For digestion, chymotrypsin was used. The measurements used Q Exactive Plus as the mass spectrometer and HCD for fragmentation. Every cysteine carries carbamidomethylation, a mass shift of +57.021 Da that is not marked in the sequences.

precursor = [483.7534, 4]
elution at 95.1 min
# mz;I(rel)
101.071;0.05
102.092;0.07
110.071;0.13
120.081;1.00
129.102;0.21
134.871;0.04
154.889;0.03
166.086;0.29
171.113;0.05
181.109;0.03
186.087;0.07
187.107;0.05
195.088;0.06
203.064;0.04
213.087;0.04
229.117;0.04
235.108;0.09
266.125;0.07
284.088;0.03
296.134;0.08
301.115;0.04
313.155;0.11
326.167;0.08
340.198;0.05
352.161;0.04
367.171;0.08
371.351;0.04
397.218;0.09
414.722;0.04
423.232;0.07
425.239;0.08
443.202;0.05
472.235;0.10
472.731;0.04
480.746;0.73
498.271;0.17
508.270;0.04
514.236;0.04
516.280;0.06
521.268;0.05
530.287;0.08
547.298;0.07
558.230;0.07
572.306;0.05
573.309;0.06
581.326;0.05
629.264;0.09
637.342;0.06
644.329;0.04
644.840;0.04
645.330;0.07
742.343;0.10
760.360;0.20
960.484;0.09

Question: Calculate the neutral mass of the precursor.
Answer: 1930.984 Da, from (m/z − 1.00728) × 4.

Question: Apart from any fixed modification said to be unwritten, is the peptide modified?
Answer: No reportable modification.

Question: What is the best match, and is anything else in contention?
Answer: {"RKFDLGQDVIDFTGHAL": 0.99}

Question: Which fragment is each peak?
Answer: 101.071 -> immonium Q, 110.071 -> immonium H, 120.081 -> immonium F, 171.113 -> int LG, 186.087 -> int GQ, 195.088 -> int GH, 229.117 -> int DL, 266.125 -> int GHA, 296.134 -> int TGH, 301.115 -> int GQD, 340.198 -> y(3), 367.171 -> int TGHA, 397.218 -> y(4), 414.722 -> b(7)-NH3(2+), 423.232 -> b(7)(2+), 443.202 -> int FTGH, 472.235 -> b(8)-NH3(2+), 480.746 -> b(8)(2+), 498.271 -> y(5), 521.268 -> b(9)-H2O(2+), 530.287 -> b(9)(2+), 547.298 -> b(4), 644.329 -> b(11)(2+), 645.330 -> y(6), 742.343 -> y(7)-H2O, 760.360 -> y(7), 960.484 -> b(8)

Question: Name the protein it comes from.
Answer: Rab GDP dissociation inhibitor alpha (GDI1, P31150), residues 173 to 189.

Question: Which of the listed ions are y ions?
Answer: y3, y4, y5, y6 and y7.

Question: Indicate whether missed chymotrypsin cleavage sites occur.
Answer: The peptide has 3, after F3, L5 and F12.

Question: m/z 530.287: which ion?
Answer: Assignment for m/z 530.287: b(9)(2+), i.e. the first 9 residues (RKFDLGQDV), charge 2+.